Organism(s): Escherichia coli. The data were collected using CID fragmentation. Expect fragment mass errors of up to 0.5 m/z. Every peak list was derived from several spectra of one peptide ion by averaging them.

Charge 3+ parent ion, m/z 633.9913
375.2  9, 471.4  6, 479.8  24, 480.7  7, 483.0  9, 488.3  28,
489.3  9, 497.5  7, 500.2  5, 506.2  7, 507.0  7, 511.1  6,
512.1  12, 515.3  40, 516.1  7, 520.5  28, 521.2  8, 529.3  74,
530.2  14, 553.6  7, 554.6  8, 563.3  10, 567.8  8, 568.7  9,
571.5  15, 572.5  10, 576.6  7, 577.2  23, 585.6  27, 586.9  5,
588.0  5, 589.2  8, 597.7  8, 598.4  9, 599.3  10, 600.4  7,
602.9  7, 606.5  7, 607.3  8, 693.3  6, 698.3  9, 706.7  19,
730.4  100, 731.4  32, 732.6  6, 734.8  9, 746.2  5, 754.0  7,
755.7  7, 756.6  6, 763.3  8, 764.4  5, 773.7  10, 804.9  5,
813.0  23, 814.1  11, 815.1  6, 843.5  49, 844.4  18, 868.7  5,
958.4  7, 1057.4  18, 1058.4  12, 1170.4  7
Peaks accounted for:
375.2  y3 +TVR
488.3  y4 +L
730.4  y6 +LE
843.5  y7 +I
813.0  y14(2+)
958.4  b8
479.8  b8(2+)
1057.4  b9 +V
1170.4  b10 +I
706.7  b12(2+) +LE
763.3  b13(2+) +L
599.3  y5-H2O
529.3  b9(2+) or y9(2+)
698.3  b12-NH3(2+) or b12-H2O(2+)
489.3  y4 iso1
731.4  y6 iso1
1058.4  b9 iso1
Shortlist:
- M[+15.9949]QNTTHDNVILELTVR | high, 99%
Molecular formula: C79H134N24O28S
Intensity explained: 49%
Protein match: Acetolactate synthase isozyme 1 small subunit (ilvN, P0ADF8)
Protein positions: 1-16
Order not fixed by the main ion series: M1-Q2, N3-N8, L11-E12, T14-R16